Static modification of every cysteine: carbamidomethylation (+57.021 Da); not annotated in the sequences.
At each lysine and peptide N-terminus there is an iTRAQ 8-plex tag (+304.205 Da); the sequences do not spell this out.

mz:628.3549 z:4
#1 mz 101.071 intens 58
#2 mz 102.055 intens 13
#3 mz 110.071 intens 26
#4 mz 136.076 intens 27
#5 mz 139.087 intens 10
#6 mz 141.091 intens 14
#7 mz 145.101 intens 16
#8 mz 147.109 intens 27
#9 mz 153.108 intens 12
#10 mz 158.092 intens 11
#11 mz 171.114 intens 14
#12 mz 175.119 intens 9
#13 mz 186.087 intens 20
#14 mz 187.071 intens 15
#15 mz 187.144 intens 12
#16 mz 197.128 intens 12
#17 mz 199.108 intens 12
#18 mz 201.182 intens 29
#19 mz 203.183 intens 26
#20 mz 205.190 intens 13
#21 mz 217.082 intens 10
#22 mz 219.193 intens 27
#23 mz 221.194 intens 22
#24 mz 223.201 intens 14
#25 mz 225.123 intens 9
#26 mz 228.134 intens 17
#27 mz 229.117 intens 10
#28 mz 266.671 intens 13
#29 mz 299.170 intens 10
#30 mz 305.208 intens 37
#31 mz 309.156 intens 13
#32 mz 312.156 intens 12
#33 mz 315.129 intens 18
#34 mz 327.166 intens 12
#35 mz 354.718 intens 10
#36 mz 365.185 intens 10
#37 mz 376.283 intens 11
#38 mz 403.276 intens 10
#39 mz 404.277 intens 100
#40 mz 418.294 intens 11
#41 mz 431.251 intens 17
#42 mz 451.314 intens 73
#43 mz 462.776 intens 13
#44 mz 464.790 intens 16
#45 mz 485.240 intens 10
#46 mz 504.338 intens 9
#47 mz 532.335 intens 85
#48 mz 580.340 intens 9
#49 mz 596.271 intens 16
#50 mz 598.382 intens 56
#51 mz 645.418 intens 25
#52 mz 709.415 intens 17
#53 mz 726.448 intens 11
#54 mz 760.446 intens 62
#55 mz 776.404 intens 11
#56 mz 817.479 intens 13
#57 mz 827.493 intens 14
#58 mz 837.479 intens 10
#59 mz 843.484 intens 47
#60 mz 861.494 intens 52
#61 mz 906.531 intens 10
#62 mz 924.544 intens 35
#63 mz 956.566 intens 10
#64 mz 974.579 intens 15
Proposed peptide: VQLDTIQGELNAPTQFK
Confidence in the match: very high
Monoisotopic mass: 2509.4002 Da
Error: -3.8 ppm
Share of listed intensity explained: 65%
Cleavages seen: 11 of 16
Neutral mass: 2509.390 Da
Peak assignments: 404.277 b1+, 532.335 b2+, 451.314 y1+, 760.446 b4+, 101.071 Q immonium, 598.382 y2+, 861.494 b5+, 843.484 b5-H2O+, 305.208 intact tag, 924.544 y5+, 645.418 b3+, 186.087 int. QG, 315.129 int. QGE, 228.134 int. LN, 709.415 y3-NH3+, 974.579 b6+, 187.071 int. GE, 827.493 y4+, 102.055 E immonium, 309.156 int. PTQ-H2O, 462.776 y5++, 327.166 int. PTQ, 199.108 int. PT, 376.283 a1+, 726.448 y3+, 158.092 int. QG-CO, 956.566 b6-H2O+, 217.082 int. DT, 229.117 int. LD, 906.531 y5-H2O+, 299.170 int. IQG, 504.338 a2+

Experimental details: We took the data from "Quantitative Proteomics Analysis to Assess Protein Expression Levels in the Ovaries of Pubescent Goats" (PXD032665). Sample species: Capra hircus. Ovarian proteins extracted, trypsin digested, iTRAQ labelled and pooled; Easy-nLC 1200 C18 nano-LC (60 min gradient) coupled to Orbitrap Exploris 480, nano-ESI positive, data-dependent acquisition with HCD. Recorded for this sample: strain: Anhui white goat; material: ovary; itraq mix: prepubertal and pubertal ovaries. Protein digestion was performed with trypsin.